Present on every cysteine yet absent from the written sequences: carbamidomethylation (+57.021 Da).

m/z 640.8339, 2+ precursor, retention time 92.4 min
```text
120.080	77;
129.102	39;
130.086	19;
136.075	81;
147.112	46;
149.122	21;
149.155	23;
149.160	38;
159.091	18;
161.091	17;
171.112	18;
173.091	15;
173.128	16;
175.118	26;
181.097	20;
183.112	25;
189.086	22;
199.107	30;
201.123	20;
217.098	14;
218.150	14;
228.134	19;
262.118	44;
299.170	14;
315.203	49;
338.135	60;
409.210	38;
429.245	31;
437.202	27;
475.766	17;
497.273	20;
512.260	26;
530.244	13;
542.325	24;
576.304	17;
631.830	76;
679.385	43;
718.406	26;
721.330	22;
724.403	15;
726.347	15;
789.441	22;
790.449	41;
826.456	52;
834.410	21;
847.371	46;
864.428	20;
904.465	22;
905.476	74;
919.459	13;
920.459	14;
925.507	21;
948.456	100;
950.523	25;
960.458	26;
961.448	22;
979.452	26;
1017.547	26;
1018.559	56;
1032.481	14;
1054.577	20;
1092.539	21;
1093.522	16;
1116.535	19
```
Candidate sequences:
- EPEVFHLNPAK	99%
PTMs: none; Monoisotopic mass: 1279.6561 Da; Cleavages seen: 9 of 10; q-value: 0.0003; Measured neutral mass: 1279.653 Da; Order not fixed by the main ion series: E3-V4
Marked peaks:
```text
120.080	77 F immonium;
129.102	39 y1-H2O;
130.086	19 y1-NH3;
136.075	81 ?;
147.112	46 y1;
149.122	21 ?;
149.155	23 ?;
149.160	38 ?;
159.091	18 ?;
161.091	17 ?;
171.112	18 ?;
173.091	15 ?;
173.128	16 ?;
175.118	26 ?;
181.097	20 ?;
183.112	25 ?;
189.086	22 ?;
199.107	30 a2;
201.123	20 y2-NH3;
217.098	14 ?;
218.150	14 y2;
228.134	19 int. LN;
262.118	44 ?;
299.170	14 ?;
315.203	49 y3;
338.135	60 b3-H2O;
409.210	38 ?;
429.245	31 y4;
437.202	27 b4-H2O;
475.766	17 ?;
497.273	20 ?;
512.260	26 int. FHLN;
530.244	13 ?;
542.325	24 y5;
576.304	17 y10²⁺;
631.830	76 precursor-H2O²⁺;
679.385	43 y6;
718.406	26 ?;
721.330	22 b6-H2O;
724.403	15 ?;
726.347	15 ?;
789.441	22 ?;
790.449	41 ?;
826.456	52 y7;
834.410	21 b7-H2O;
847.371	46 ?;
864.428	20 ?;
904.465	22 ?;
905.476	74 ?;
919.459	13 ?;
920.459	14 ?;
925.507	21 ?;
948.456	100 b8-H2O;
950.523	25 ?;
960.458	26 ?;
961.448	22 ?;
979.452	26 ?;
1017.547	26 ?;
1018.559	56 ?;
1032.481	14 ?;
1054.577	20 y9;
1092.539	21 ?;
1093.522	16 ?;
1116.535	19 b10-H2O
```

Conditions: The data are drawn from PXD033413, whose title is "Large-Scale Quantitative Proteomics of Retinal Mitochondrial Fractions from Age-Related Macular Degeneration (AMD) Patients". Organism(s): Homo sapiens. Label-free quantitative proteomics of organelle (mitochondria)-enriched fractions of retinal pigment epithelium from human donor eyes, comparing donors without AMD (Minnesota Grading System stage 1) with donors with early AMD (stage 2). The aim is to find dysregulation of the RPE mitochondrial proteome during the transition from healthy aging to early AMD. Sample details: material: retinal pigment epithelium, organelle-enriched fraction; clinical group: early AMD (Minnesota Grading System stage 2). Digestion was done with trypsin. Mass spectrometer used: Orbitrap Fusion Lumos.